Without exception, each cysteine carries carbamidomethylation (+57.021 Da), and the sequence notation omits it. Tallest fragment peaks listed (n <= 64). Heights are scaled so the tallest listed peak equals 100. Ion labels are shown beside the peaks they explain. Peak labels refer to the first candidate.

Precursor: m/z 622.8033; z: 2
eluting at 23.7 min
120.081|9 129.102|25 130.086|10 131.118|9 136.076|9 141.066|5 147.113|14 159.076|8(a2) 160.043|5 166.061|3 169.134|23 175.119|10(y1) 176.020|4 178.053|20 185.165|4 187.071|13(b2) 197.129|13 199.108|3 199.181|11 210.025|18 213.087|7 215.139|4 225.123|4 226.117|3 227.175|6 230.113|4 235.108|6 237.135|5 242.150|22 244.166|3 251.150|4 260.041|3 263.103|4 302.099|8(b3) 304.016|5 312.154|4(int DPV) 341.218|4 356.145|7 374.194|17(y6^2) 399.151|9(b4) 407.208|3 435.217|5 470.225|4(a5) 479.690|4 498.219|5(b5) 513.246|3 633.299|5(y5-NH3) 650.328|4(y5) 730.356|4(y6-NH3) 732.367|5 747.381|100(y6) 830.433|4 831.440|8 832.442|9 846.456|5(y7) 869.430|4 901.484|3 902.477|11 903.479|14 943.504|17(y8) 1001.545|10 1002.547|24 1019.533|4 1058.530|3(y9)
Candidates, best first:
1. GEDPVPTCLTR - 0.99
Elemental formula: C51H85N15O19S
Intensity explained: 36%
Precursor neutral mass: 1243.592 Da
Order not shown by the fragments: G1-E2, T7-T10

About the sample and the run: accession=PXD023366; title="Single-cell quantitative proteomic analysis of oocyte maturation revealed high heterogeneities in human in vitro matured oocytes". Source species: Homo sapiens. Recorded for this sample: material: oocyte (single cell); time: metaphase II; treatment: in vitro maturation. Peptides were produced with trypsin as the protease. Instrument: Q Exactive HF (fragmentation by HCD).